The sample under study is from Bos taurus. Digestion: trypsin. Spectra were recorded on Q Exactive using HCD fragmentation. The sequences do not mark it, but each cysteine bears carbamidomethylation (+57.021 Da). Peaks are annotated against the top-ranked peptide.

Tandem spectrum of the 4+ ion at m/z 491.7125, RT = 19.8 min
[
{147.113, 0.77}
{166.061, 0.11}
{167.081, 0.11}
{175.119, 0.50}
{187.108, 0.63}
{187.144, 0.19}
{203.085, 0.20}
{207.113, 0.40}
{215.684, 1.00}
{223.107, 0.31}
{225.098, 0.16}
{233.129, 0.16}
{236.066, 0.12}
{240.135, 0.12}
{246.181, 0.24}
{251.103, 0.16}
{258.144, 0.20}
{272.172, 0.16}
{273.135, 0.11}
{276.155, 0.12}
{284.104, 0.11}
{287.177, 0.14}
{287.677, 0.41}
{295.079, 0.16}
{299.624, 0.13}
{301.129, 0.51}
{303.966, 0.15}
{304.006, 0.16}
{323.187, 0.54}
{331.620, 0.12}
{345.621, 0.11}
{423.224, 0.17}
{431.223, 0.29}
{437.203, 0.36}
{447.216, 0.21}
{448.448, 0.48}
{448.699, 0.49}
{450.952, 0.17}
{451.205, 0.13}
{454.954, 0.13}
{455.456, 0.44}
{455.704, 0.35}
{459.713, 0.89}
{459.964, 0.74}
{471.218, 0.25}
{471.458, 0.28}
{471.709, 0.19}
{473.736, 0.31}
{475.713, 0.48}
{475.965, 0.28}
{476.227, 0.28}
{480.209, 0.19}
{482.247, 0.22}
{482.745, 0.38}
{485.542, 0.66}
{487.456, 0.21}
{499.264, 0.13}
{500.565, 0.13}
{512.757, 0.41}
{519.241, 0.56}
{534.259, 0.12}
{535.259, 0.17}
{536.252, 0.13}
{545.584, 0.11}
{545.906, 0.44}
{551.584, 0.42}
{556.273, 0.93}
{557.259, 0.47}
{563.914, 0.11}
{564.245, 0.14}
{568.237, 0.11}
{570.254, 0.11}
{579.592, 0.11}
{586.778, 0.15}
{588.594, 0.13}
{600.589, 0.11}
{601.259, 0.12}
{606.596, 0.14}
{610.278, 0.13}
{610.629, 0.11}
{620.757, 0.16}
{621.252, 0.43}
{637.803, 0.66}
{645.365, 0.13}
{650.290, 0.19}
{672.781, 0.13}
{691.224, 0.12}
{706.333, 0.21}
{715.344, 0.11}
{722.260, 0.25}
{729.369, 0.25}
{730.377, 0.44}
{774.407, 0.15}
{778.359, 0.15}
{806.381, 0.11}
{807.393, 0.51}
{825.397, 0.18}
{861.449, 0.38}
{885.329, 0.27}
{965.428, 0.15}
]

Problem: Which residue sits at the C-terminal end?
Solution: Lysine, symbol K.

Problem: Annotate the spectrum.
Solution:
| m/z | ion |
|---|---|
| 556.273 | y9++ |
| 147.113 | y1+ |
| 637.803 | y10++ |
| 519.241 | y13+++ |
| 323.187 | y5++ |
| 475.713 | precursor-CH4SO++++ |
| 557.259 | y14+++ |
| 512.757 | y8++ |
| 861.449 | y7+ |
| 431.223 | y7++ |
| 475.965 | precursor-CH4SO++++ M+1 |
| 471.218 | y11+++ |
| 706.333 | y11++ |
| 487.456 | precursor-NH3++++ |
| 258.144 | y2-H2O+ |
| 295.079 | b2+ |
| 774.407 | y6+ |
| 778.359 | y13++ |
| 454.954 | y15++++ |
| 499.264 | internal ENRV |
| 645.365 | y5+ |
| 276.155 | y2+ |
| 345.621 | b6++ |

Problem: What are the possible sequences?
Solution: M[Oxidation]M[Oxidation]NGSHYSYSENRVEK
Match probability: 0.99